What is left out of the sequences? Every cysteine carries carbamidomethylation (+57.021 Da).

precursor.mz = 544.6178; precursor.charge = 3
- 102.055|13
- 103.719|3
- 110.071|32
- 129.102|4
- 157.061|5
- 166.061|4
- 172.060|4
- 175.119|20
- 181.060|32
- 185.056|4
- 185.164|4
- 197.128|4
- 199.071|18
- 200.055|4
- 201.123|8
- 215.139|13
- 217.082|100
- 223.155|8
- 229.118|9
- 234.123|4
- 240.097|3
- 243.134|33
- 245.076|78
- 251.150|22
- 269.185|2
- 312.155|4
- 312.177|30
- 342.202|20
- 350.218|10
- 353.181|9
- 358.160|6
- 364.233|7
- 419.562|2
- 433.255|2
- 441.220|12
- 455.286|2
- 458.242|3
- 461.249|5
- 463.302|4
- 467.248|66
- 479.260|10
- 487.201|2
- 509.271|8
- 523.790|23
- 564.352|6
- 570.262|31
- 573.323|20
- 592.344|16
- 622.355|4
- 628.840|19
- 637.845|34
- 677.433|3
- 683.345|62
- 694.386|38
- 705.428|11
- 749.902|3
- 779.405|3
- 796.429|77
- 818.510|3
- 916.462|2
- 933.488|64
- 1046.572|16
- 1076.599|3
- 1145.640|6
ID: DELEVIHLIEEHR
Estimated confidence: 0.99
Molecular formula: C71H114N20O24 | Theoretical neutral mass: 1630.8315 Da | Mass error: +0.1 ppm | Explained intensity: 84% | Cleavages seen: 11 of 12 | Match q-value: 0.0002 | Species: Homo sapiens
Identified fragments: 175.12 is y_1 | 312.18 is y_2 | 441.22 is y_3 | 570.26 is y_4 | 683.35 is y_5 | 796.43 is y_6 | 933.49 is y_7 | 467.25 is y_7^2 | 1046.57 is y_8 | 523.79 is y_8^2 | 1145.64 is y_9 | 573.32 is y_9^2 | 637.85 is y_10^2 | 694.39 is y_11^2 | 245.08 is b_2 | 358.16 is b_3 | 487.20 is b_4 | 779.41 is y_6-NH3 | 916.46 is y_7-NH3 | 458.24 is y_7-H2O^2 | 628.84 is y_10-H2O^2 | 749.90 is y_12-H2O^2 | 217.08 is a_2 | 201.12 is int. EV-CO | 215.14 is int. EL-CO | 223.16 is int. IH-CO | 229.12 is int. EV | 243.13 is int. EL | 251.15 is int. IH | 342.20 is int. LEV | 350.22 is int. VIH | 364.23 is int. IHL | 455.29 is int. LEVI | 463.30 is int. VIHL | 479.26 is int. EVIH | 102.06 is imm. E | 110.07 is imm. H

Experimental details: Sample: Homo sapiens. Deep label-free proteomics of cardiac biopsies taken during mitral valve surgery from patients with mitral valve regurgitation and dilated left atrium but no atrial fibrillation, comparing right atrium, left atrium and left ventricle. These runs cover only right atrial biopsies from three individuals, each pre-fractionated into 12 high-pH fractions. Experimental condition: material: right atrium biopsy; clinical group: mitral valve regurgitation; fraction: 11. The digestion used trypsin. Acquisition: HCD on Q Exactive.